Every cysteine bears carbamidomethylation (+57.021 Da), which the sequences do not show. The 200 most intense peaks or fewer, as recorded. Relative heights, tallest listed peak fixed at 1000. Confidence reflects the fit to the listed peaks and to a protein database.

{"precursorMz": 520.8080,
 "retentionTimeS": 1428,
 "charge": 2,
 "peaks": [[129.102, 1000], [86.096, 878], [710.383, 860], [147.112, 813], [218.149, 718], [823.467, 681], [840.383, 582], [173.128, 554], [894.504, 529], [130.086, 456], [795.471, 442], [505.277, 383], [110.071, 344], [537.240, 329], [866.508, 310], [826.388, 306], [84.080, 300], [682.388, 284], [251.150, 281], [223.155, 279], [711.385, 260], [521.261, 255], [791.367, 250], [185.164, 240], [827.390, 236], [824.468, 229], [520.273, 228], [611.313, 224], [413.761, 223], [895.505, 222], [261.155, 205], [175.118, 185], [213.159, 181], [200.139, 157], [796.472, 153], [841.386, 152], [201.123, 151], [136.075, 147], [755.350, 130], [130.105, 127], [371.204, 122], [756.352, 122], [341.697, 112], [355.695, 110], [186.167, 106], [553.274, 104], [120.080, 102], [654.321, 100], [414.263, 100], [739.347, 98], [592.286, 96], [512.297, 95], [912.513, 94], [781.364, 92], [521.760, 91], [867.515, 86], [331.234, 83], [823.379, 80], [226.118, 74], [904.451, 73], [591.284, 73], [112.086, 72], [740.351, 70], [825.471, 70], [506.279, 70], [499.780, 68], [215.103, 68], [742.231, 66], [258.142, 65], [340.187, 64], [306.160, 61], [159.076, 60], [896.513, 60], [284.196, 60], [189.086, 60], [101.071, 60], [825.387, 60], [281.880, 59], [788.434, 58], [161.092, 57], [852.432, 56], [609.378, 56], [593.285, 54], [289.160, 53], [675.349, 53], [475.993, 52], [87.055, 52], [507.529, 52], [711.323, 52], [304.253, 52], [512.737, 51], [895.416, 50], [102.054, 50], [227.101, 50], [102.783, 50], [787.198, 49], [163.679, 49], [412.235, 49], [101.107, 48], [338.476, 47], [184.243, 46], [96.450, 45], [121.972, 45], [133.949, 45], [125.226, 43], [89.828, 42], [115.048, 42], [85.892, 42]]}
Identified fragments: {"147.112": "y1", "218.149": "y2", "331.234": "y3", "413.761": "y7++", "215.103": "b2", "371.204": "b3", "710.383": "b6", "355.695": "b6++", "823.467": "b7", "412.235": "b7++", "894.504": "b8", "129.102": "y1-H2O", "130.086": "y1-NH3", "200.139": "y2-H2O", "201.123": "y2-NH3", "226.118": "b4-NH3++", "682.388": "a6", "795.471": "a7", "866.508": "a8", "512.297": "precursor-NH3++", "340.187": "int PEL", "84.080": "immonium K-NH3", "86.096": "immonium L/I", "101.107": "immonium K", "102.054": "immonium E", "112.086": "immonium R-NH3", "130.105": "y1-H2O iso1", "414.263": "y7++ iso1", "711.385": "b6 iso1", "796.472": "a7 iso1", "824.468": "b7 iso1", "825.471": "b7 iso2", "867.515": "a8 iso1", "895.505": "b8 iso1", "896.513": "b8 iso2"}
Proposed peptide: VDRPELIAK
Confidence in the match: 0.95
Formula: C46H81N13O14; Theoretical neutral mass: 1039.6026 Da; Error: -1.1 ppm; Intensity explained: 53%; Neutral mass: 1039.601 Da
Probable co-eluting peptide: HIGNDPFNK [z=2] - b2 251.150, y2 261.155, y4 505.277, b5 537.240, b7 781.364, y7 791.367, y8 904.451

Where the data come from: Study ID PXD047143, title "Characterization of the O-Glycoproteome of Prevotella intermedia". Biological source: Prevotella intermedia ATCC 25611 = DSM 20706. Protease for the digest: trypsin. Spectrometer: Orbitrap Fusion Lumos.